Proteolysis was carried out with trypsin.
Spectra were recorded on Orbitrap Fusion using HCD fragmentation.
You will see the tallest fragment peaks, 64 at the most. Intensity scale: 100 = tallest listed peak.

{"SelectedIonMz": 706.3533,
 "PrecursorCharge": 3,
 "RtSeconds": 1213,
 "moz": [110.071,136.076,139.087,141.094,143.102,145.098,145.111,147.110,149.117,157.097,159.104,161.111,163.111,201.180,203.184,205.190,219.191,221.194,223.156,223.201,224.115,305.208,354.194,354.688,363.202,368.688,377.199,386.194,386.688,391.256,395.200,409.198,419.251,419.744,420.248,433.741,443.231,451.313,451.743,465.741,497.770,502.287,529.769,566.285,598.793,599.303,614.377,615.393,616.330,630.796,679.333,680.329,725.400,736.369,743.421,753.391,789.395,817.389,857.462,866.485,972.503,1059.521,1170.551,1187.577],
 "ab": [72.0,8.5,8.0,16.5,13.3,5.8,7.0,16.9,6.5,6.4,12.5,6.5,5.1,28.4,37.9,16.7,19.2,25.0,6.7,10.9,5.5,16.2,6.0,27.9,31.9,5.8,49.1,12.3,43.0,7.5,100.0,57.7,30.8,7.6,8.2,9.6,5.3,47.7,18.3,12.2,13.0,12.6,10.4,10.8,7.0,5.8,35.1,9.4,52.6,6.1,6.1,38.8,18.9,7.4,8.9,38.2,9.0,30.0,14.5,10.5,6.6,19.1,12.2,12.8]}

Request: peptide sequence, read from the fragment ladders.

Precursor neutral mass is 2116.038 Da (m/z 706.3533, charge state 3+).

y series (read from the C-terminus; start 19.018, water plus a proton):
y1 451.313: +432.295 = K(+304.21)
y2 614.377: +163.064 = Y
y3 743.421: +129.044 = E
y4 857.462: +114.041 = N
y6 1059.521: +202.059 = perhaps A + M, or D + S (order unknown)
y7 1187.577: +128.056 = Q
MH+ - last y ion: 929.47 = an unread stretch

b-ion ladder, read starting at the N-terminus, from a single proton (1.007):
b1 419.251: +418.244 = N with the terminal +304.21
b2 566.285: +147.034 = M(+15.99)
b3 680.329: +114.044 = N
b4 817.389: +137.060 = H

Given the precursor mass, the b ion at 817.389 and the y ion at 1187.577 break bonds that are 113.09 apart: L/I

These steps get as far as (+304.21)-NM(+15.99)NHLQ<gap 202.059>NEYK(+304.21), leaving the gaps open. I and L are not distinguished.

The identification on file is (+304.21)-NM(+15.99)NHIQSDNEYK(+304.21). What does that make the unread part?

202.059 Da is SD, whose residues add up to 202.059.
The peptide's calculated mass is 2116.047 Da.

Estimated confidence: 99%
Ion assignments: imm(H) at 110.071; b4 2+ at 409.198; b3-CH4SO at 616.330; y1 at 451.313; b3 at 680.329; b4-CH4SO at 753.391; y2 at 614.377; b1 at 419.251; b4 at 817.389; y6 at 1059.521; y4 at 857.462; y7 at 1187.577; b2-CH4SO at 502.287; y7-NH3 at 1170.551; b5 2+ at 465.741; b2 at 566.285; b6 2+ at 529.769; a4 at 789.395; y3 at 743.421; imm(Y) at 136.076; a1 at 391.256; b8 2+ at 630.796